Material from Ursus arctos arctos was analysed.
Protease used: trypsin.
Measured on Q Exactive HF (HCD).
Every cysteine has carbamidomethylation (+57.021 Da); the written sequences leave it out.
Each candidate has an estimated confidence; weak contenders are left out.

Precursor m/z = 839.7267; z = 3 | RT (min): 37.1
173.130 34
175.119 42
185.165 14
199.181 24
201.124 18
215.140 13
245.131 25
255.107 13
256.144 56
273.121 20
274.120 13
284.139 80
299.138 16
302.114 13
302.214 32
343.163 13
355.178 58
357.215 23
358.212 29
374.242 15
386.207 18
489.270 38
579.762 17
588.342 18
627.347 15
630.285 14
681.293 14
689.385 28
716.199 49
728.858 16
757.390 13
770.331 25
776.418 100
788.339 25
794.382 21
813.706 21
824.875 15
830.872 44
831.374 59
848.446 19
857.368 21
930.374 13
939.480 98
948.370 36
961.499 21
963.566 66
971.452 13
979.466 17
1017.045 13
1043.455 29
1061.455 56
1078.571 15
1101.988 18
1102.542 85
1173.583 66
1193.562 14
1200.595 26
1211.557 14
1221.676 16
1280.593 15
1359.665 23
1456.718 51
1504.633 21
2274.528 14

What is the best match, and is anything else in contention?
{"SGAGIEDSACIPWAYYSTVDQVK": 0.99}

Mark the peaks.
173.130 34 internal-TV-CO
175.119 42 unknown
185.165 14 unknown
199.181 24 unknown
201.124 18 internal-TV
215.140 13 unknown
245.131 25 unknown
255.107 13 b4-H2O
256.144 56 internal-PW-CO
273.121 20 b4
274.120 13 unknown
284.139 80 internal-PW
299.138 16 unknown
302.114 13 unknown
302.214 32 unknown
343.163 13 internal-VDQ
355.178 58 internal-PWA
357.215 23 y3-NH3
358.212 29 a5
374.242 15 y3
386.207 18 b5
489.270 38 y4
579.762 17 unknown
588.342 18 y5
627.347 15 unknown
630.285 14 b7
681.293 14 unknown
689.385 28 y6
716.199 49 unknown
728.858 16 y12^2
757.390 13 unknown
770.331 25 b9-H2O
776.418 100 y7
788.339 25 b9
794.382 21 unknown
813.706 21 unknown
824.875 15 unknown
830.872 44 unknown
831.374 59 unknown
848.446 19 unknown
857.368 21 unknown
930.374 13 b10-H2O
939.480 98 y8
948.370 36 b10
961.499 21 unknown
963.566 66 unknown
971.452 13 unknown
979.466 17 unknown
1017.045 13 unknown
1043.455 29 b11-H2O
1061.455 56 b11
1078.571 15 unknown
1101.988 18 unknown
1102.542 85 y9
1173.583 66 y10
1193.562 14 unknown
1200.595 26 unknown
1211.557 14 unknown
1221.676 16 unknown
1280.593 15 unknown
1359.665 23 y11
1456.718 51 y12
1504.633 21 unknown
2274.528 14 unknown

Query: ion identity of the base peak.
m/z 776.418 is due to y7, that is, the last 7 residues (STVDQVK), charge 1+.